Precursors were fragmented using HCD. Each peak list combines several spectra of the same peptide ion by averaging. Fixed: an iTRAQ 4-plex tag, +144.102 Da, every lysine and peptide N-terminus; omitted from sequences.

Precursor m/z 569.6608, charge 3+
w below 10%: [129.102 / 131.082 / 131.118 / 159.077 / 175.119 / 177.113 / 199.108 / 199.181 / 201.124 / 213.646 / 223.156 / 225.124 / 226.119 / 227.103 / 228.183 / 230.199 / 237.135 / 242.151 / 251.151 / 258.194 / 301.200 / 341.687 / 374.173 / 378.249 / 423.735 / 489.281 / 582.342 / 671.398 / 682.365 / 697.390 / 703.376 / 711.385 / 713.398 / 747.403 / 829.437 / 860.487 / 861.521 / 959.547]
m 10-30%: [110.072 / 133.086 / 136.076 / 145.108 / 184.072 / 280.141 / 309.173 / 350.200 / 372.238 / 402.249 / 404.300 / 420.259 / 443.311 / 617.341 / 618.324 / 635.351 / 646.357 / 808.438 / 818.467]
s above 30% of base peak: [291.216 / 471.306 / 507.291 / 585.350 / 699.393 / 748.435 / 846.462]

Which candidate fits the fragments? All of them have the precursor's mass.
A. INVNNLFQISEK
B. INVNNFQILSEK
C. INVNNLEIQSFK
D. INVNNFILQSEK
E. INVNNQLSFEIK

D, namely INVNNFILQSEK.

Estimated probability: 0.99
Peak identities: cleaved tag at 145.108, a1 at 230.199, int LQ at 242.151, b1 at 258.194, y1 at 291.216, y4-18(2+) at 309.173, b2 at 372.238, y2-18 at 402.249, y2 at 420.259, a3 at 443.311, b3 at 471.306, y3-18 at 489.281, y3 at 507.291, b4 at 585.350, y4-18 at 617.341, y4-17 at 618.324, y4 at 635.351, a5 at 671.398, b5-17 at 682.365, b5 at 699.393, y5 at 748.435, a6 at 818.467, b6-17 at 829.437, b6 at 846.462, y6 at 861.521, b7 at 959.547